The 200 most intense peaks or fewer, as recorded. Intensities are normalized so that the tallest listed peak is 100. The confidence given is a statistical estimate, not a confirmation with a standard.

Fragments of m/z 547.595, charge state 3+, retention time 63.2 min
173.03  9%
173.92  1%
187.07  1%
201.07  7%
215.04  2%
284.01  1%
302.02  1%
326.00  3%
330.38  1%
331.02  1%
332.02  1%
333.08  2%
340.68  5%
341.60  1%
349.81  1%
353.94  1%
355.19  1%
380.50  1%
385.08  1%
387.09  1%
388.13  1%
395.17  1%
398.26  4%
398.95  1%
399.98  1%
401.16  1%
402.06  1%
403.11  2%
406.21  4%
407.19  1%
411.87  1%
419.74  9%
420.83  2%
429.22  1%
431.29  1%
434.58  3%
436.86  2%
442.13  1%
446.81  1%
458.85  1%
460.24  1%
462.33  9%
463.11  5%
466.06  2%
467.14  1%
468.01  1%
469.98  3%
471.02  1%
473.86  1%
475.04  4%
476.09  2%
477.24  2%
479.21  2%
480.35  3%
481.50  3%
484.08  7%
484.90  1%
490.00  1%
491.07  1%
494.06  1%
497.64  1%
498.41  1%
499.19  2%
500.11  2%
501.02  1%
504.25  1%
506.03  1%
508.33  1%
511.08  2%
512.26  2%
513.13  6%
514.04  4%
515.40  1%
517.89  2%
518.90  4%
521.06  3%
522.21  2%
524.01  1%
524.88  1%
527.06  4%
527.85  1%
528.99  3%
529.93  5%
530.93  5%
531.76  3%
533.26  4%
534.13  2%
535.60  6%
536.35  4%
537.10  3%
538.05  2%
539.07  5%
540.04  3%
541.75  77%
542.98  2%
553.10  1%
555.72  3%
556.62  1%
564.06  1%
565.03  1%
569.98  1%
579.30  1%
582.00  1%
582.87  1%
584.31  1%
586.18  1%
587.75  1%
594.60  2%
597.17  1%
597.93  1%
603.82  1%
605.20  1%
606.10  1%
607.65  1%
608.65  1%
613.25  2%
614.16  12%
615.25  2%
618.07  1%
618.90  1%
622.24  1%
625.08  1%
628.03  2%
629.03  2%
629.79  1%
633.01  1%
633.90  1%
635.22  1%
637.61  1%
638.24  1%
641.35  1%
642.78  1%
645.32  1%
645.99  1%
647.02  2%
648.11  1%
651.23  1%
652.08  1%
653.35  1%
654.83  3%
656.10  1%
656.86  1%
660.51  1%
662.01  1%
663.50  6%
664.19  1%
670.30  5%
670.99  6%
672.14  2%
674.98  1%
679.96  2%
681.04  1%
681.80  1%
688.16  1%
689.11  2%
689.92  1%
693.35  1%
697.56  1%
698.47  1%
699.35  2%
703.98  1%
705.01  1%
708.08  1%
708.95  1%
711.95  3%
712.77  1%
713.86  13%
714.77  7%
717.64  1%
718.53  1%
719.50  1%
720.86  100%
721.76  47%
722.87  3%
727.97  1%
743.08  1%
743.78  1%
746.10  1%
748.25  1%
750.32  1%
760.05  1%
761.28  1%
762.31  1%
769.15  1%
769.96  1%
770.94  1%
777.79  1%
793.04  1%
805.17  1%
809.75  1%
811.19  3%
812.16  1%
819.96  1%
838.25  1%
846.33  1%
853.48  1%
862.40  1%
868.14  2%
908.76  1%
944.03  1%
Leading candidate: SLTNDWEDPLHWK (prob. 99%)
Chemical formula: C75H105N19O23
Monoisotopic mass: 1639.7631 Da
Intensity explained: 34%
Cleavages seen: 4 of 12
Precursor neutral mass: 1639.763 Da
Order not shown by the fragments: S1-L2, D5-H11, W12-K13
Fragment matches: 613.25 is y9(2+); 670.30 is y10(2+); 720.86 is y11(2+); 201.07 is b2; 654.83 is b11(2+); 173.03 is a2; 541.75 is prec-18(3+)

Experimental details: Digestion enzyme: trypsin. Fragmentation by CID. Fragment masses are of low resolution, good to about 0.5 m/z.